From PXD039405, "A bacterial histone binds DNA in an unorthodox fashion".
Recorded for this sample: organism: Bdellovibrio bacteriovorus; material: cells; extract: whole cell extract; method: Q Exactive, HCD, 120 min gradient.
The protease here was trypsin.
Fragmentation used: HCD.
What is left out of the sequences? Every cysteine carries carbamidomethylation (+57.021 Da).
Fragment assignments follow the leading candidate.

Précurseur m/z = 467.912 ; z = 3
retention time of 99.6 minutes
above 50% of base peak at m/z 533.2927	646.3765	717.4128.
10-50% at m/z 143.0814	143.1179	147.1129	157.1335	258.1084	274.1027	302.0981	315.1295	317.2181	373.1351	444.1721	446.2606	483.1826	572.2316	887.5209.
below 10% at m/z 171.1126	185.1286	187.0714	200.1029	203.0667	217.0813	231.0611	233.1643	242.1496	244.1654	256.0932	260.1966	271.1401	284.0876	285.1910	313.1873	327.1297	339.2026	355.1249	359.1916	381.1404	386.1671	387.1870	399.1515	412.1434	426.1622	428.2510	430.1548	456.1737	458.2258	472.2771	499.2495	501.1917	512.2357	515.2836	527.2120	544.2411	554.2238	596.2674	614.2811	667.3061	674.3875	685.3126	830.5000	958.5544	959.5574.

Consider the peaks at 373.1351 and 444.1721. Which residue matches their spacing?
The spacing comes out at 71.0370. That corresponds to alanine (A), residue mass 71.0371.

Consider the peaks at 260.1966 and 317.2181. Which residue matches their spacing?
That is a gap of 57.0215, so it matches glycine (G) (residue mass 57.0215).

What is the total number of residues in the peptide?
Number of residues: 15.

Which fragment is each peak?
147.1129 (y(1)+ +K), 260.1966 (y(2)+ +L), 317.2181 (y(3)+ +G), 446.2606 (y(4)+ +E), 533.2927 (y(5)+ +S), 646.3765 (y(6)+ +I), 717.4128 (y(7)+ +A), 830.5000 (y(8)+ +L), 887.5209 (y(9)+ +G), 958.5544 (y(10)+ +A), 143.0814 (b(2)+ +AA), 258.1084 (b(3)+ +D), 373.1351 (b(4)+ +D), 444.1721 (b(5)+ +A), 572.2316 (b(7)+ +AG), 685.3126 (b(8)+ +L), 428.2510 (y(4)-H2O+), 515.2836 (y(5)-H2O+), 355.1249 (b(4)-H2O+), 426.1622 (b(5)-H2O+), 554.2238 (b(7)-H2O+), 667.3061 (b(8)-H2O+), 143.1179 (int(GL-CO)), 157.1335 (int(LA-CO)), 171.1126 (int(GL)), 185.1286 (int(LA)), 187.0714 (int(AD)), 200.1029 (int(AAG)), 203.0667 (int(DD-CO)), 217.0813 (int(SE)), 231.0611 (int(DD)), 242.1496 (int(AGL)), 256.0932 (int(SEG-H2O)), 274.1027 (int(SEG)), 302.0981 (int(ADD)), 313.1873 (int(AAGL)), 315.1295 (int(DAAG)), 387.1870 (int(ISEG)), 959.5574 (y(10)+ 13C)

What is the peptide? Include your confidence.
{"AADDAAGLAISEGLK": 0.99}

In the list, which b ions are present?
b2, b3, b4, b5, b7 and b8.